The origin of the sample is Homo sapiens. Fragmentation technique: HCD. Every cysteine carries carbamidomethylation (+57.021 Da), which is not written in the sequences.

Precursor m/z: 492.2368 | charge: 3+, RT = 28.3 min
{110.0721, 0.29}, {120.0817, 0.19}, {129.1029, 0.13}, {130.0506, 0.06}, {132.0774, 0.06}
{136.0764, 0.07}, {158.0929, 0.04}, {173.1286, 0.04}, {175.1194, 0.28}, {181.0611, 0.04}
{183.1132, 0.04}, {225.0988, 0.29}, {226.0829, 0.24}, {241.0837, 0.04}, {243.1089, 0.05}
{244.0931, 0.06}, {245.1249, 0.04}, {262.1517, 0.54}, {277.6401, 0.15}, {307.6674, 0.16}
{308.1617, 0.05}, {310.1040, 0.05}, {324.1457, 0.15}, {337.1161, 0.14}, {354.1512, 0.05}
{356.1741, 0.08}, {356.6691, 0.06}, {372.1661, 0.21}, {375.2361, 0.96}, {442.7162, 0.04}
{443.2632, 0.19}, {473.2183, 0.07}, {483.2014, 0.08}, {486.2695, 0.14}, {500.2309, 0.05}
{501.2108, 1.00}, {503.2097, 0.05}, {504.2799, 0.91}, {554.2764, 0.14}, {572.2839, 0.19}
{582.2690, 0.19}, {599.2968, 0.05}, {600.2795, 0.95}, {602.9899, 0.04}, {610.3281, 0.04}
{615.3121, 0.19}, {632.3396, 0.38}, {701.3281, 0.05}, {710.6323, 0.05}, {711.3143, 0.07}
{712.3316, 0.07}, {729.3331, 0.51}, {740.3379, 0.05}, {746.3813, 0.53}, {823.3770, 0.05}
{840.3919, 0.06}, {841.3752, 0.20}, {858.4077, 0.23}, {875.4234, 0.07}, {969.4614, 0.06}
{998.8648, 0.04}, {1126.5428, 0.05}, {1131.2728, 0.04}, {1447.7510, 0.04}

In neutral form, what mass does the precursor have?
1473.689 Da; that is (m/z − 1.00728) times 3.

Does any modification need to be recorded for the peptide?
Yes, this peptide carries deamidation on Q4.

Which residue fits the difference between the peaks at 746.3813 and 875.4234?
A residue mass of 129.0426, that of glutamate (E), matches the observed gap of 129.0421.

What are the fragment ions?
175.1194 -> y1 +R, 262.1517 -> y2 +S, 375.2361 -> y3 +L, 504.2799 -> y4 +E, 632.3396 -> y5 +Q, 746.3813 -> y6 +N, 875.4234 -> y7 +E, 225.0988 -> b2 +HS, 372.1661 -> b3 +F, 501.2108 -> b4 +Q[Deamidated], 600.2795 -> b5 +V, 158.0929 -> y1-NH3, 245.1249 -> y2-NH3, 486.2695 -> y4-H2O, 615.3121 -> y5-NH3, 307.6674 -> y5-H2O^2, 308.1617 -> y5-NH3^2, 483.2014 -> b4-H2O, 582.2690 -> b5-H2O, 711.3143 -> b6-H2O, 473.2183 -> a4, 572.2839 -> a5, 226.0829 -> internal-EN-H2O, 243.1089 -> internal-NQ, 244.0931 -> internal-EN, 110.0721 -> imm H, 120.0817 -> imm F

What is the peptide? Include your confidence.
- HSFQ[Deamidated]VENQELSR, very strong

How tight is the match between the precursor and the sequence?
Error +2.5 ppm vs. calculated m/z 492.2356.